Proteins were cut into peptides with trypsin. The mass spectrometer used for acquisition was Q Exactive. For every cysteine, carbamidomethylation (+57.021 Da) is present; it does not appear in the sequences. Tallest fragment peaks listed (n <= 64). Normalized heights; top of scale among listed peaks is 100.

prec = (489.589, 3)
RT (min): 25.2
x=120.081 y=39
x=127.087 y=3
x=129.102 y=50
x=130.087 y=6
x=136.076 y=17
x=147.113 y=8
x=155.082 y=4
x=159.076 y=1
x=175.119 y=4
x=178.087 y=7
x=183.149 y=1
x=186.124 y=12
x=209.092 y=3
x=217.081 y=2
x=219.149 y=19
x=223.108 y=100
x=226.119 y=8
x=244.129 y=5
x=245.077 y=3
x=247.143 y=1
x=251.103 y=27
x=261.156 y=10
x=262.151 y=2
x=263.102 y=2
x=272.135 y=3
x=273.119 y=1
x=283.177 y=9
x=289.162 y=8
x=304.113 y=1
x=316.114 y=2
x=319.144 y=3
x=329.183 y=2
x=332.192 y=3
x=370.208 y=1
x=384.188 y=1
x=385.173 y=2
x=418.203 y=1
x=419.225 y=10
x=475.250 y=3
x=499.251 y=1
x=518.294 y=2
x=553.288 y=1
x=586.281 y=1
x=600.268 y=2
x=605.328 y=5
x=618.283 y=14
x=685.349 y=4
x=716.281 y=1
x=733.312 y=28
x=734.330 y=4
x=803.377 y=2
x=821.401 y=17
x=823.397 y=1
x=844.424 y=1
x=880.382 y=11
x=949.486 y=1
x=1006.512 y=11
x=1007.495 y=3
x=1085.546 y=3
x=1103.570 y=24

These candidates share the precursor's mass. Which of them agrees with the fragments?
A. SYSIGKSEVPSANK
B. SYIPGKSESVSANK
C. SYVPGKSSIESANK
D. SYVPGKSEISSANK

The answer is B, SYIPGKSESVSANK. Number of matched b and y ions: 5 for A, 12 for B, 5 for C and 5 for D.

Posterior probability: 99%
Fragment assignments: a2 = 223.108 | y1-18 = 129.102 | b2 = 251.103 | y11 = 1103.570 | Y immonium = 136.076 | y8 = 821.401 | internal-GK = 186.124 | y10 = 1006.512 | y4 = 419.225 | y2 = 261.156 | internal-PGK = 283.177 | y1 = 147.113 | y1-17 = 130.087 | y6 = 605.328 | y2-17 = 244.129 | internal-PG = 155.082 | y3 = 332.192 | y9^2 = 475.250 | internal-PG-28 = 127.087 | internal-SE = 217.081 | y5 = 518.294 | b8-18 = 844.424 | internal-PGKSE = 499.251 | y9 = 949.486 | internal-SES = 304.113 | internal-PGKS = 370.208 | internal-SA = 159.076 | internal-SAN = 273.119 | internal-PGKSES = 586.281
Probable co-eluting peptide: VFDEAENR [z=2] - y1 = 175.119 | b2 = 247.143 | y2 = 289.162 | y3 = 418.203 | y5 = 618.283 | y6 = 733.312 | y7 = 880.382